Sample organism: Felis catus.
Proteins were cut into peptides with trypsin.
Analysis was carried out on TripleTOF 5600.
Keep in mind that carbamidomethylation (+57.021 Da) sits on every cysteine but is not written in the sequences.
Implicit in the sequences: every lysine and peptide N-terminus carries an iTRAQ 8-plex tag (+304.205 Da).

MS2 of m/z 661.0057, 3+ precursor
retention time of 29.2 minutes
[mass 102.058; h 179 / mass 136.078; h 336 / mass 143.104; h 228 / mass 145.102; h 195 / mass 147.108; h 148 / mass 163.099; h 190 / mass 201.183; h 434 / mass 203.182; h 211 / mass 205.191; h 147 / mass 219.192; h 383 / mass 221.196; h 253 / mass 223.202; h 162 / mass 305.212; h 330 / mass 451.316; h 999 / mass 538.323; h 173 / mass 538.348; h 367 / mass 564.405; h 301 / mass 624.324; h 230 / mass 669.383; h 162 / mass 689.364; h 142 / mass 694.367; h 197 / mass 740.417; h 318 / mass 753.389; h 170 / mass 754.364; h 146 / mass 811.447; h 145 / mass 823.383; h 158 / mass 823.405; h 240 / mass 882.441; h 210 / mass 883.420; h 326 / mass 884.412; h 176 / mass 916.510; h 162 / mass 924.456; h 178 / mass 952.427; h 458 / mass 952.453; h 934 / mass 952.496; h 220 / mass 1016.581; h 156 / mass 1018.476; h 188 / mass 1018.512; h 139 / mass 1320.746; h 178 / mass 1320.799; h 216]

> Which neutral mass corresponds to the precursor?
From (m/z − 1.00728) × 3 we get 1979.995 Da.

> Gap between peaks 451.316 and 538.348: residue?
Spacing 87.032 -> serine (S), residue mass 87.032.

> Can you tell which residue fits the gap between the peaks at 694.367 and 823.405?
Subtraction gives 129.038, which matches the residue mass of glutamate (E) (129.043).

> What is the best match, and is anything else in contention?
TSNSEEFAAAMSK, probability 0.99

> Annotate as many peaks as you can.
y1	451.316
y2	538.348
y3	669.383
y4	740.417
b4	694.367
b5	823.405
b6	952.453
a6	924.456
tag ion	305.212

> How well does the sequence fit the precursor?
By calculation the m/z is 661.0101, which means an error of -6.6 ppm.

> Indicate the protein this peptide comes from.
Vitellogenin domain-containing protein (APOB, A0ABI7X5H2), residues 111 to 123.